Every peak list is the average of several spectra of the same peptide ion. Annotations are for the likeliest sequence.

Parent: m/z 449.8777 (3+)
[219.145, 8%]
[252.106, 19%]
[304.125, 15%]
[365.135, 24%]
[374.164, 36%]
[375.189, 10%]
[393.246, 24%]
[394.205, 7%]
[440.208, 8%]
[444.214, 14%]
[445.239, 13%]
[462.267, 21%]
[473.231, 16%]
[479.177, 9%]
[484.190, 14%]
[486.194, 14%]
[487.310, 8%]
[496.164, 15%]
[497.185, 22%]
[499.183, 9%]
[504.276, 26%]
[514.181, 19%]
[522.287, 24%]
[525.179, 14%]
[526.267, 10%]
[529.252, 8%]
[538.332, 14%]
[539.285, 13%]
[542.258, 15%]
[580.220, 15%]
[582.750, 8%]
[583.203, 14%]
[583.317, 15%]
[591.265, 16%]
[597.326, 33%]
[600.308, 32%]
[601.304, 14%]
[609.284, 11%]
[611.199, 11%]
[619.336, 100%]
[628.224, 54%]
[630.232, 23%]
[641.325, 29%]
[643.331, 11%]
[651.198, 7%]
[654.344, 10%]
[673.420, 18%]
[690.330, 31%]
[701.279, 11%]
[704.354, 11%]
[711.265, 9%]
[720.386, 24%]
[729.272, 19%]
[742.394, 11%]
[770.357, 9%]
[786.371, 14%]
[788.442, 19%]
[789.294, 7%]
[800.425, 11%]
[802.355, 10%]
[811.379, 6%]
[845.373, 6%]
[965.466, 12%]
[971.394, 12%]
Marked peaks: b6++ 365.135 | internal PEF 374.164 | y3 393.246 | internal PEFV 473.231 | internal HMNT 484.190 | a4 486.194 | internal NHMN 497.185 | y4-H2O 504.276 | b4 514.181 | y4 522.287 | b5-NH3 611.199 | y5 619.336 | b5 628.224 | a6 701.279 | b6-H2O 711.265 | y6 720.386 | b6 729.272 | y8 965.466
Peptide matches:
1) MNHMNTPEFVK, 99%
Modifications: none
Monoisotopic mass: 1346.6111 Da
Intensity explained: 42%
Bond coverage: 6 of 10
Residues whose order the peaks leave open: M1-H3, F9-K11

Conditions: Origin (species): Zea mays. Peptide fragmentation: CID.